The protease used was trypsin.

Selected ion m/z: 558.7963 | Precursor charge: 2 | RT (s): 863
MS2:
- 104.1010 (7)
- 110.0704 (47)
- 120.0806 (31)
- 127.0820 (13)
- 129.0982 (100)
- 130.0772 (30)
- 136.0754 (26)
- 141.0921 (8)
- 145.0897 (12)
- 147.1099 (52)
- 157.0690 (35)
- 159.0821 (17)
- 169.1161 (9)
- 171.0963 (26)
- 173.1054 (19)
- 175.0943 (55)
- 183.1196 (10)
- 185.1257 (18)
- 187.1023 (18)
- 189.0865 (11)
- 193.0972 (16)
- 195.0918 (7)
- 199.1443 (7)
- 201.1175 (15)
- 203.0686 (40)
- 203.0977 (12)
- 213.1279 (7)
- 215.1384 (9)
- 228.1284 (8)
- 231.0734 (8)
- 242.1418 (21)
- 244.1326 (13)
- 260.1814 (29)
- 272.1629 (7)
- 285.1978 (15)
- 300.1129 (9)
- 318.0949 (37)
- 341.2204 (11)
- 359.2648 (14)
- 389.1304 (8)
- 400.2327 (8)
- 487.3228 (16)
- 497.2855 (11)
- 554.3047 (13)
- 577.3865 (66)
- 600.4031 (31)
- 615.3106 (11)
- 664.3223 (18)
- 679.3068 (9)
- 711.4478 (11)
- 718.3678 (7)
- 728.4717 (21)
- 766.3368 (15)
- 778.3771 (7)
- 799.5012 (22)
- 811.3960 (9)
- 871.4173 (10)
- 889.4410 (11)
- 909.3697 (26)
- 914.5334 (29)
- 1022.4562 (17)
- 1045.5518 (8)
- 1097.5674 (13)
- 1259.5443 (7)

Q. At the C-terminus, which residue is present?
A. Lysine, symbol K.

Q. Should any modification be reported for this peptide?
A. Negative.

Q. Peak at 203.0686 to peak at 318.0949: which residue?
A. The gap equals 115.0263 and corresponds to aspartate (D), which has a residue mass of 115.0269.

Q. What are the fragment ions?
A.
147.1099 y1 +K
359.2648 y3 +VI
487.3228 y4 +Q
600.4031 y5 +I
728.4717 y6 +Q
799.5012 y7 +A
914.5334 y8 +D
203.0686 b2 +SD
318.0949 b3 +D
389.1304 b4 +A
711.4478 y6-NH3
341.2204 IQV internal

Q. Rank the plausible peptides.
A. SDDAQIQVIK
Confidence: 0.99